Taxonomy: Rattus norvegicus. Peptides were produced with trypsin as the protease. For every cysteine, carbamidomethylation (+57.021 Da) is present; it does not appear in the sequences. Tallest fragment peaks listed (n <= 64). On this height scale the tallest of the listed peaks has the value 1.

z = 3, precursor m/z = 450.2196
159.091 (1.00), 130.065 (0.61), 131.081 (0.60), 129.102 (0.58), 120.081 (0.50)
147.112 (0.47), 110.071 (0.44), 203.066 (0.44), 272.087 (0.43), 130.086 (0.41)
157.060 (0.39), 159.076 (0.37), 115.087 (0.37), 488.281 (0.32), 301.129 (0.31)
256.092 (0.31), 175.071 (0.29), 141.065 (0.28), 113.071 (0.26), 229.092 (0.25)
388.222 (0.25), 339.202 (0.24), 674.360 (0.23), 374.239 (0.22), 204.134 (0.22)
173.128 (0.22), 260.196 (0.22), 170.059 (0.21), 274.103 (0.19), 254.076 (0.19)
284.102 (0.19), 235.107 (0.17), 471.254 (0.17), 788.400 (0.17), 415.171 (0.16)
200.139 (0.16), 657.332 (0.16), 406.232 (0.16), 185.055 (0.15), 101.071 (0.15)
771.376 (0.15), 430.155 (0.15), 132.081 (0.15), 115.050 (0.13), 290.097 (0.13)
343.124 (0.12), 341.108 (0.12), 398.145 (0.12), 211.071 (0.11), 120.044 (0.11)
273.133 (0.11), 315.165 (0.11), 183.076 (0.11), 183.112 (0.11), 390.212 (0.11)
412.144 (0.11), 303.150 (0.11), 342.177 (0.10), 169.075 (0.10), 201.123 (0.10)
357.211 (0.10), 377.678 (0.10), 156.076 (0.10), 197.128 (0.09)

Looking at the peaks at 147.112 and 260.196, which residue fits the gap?
Gap: 113.084 | Match: leucine or isoleucine (L/I) | Residue mass: 113.084

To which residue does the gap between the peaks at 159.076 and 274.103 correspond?
It works out to 115.027, which fits aspartate (D) (residue mass 115.027).

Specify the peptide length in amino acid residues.
Its length is 12 residues.

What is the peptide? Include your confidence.
- ASDSSINWNNLK (prob. 99%)

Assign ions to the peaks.
y1+ +K (147.112), y2+ +L (260.196), y3+ +N (374.239), y4+ +N (488.281), y5+ +W (674.360), y6+ +N (788.400), b2+ +AS (159.076), b3+ +D (274.103), y1-H2O+ (129.102), y1-NH3+ (130.086), y3-NH3+ (357.211), y4-NH3+ (471.254), y5-NH3+ (657.332), y6-NH3+ (771.376), b2-H2O+ (141.065), b3-H2O+ (256.092), b4-H2O+ (343.124), b5-H2O+ (430.155), a2+ (131.081), internal SDS-H2O (272.087), internal SDS (290.097), internal SIN (315.165), internal NNL (342.177), internal NWN (415.171), immonium W (159.091)

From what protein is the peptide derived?
Serotransferrin (Tf, P12346), residues 455 to 466; the same sequence is also encoded elsewhere (other genes: 1).

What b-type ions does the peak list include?
b2 and b3.